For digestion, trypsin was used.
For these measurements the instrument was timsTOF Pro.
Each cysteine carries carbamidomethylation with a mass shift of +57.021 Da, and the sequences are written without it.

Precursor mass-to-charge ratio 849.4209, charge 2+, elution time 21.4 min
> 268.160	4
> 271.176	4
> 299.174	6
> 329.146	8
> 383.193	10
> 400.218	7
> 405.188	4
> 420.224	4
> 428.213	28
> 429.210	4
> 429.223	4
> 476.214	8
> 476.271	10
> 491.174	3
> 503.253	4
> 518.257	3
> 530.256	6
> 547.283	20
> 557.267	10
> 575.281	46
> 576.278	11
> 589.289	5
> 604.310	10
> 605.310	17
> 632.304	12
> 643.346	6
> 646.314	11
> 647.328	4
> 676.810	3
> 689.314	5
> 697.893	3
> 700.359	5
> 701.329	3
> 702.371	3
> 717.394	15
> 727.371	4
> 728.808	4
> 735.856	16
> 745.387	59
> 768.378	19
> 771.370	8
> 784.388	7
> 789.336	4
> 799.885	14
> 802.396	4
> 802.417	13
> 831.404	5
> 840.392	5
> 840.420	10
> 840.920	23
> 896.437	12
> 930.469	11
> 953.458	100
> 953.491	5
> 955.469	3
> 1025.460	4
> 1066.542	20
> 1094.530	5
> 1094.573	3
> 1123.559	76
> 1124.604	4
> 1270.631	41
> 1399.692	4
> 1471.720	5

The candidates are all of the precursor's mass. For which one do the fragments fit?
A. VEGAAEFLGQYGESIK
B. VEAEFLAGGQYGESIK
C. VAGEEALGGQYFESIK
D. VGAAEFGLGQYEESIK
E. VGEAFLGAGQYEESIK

The answer is D.

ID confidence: 99%
Marked peaks: [(271.176, "a4"), (299.174, "b4"), (329.146, "int(GAAE)"), (400.218, "a5"), (428.213, "b5"), (476.271, "y4"), (547.283, "a6"), (557.267, "b6-H2O"), (575.281, "b6"), (604.310, "a7"), (605.310, "y5"), (632.304, "b7"), (717.394, "a8"), (727.371, "b8-H2O"), (735.856, "y13^2"), (745.387, "b8"), (768.378, "y6"), (771.370, "y14^2"), (799.885, "y15^2"), (802.417, "b9"), (840.420, "prec-H2O^2"), (896.437, "y7"), (930.469, "b10"), (953.458, "y8"), (1066.542, "y9"), (1123.559, "y10"), (1270.631, "y11")]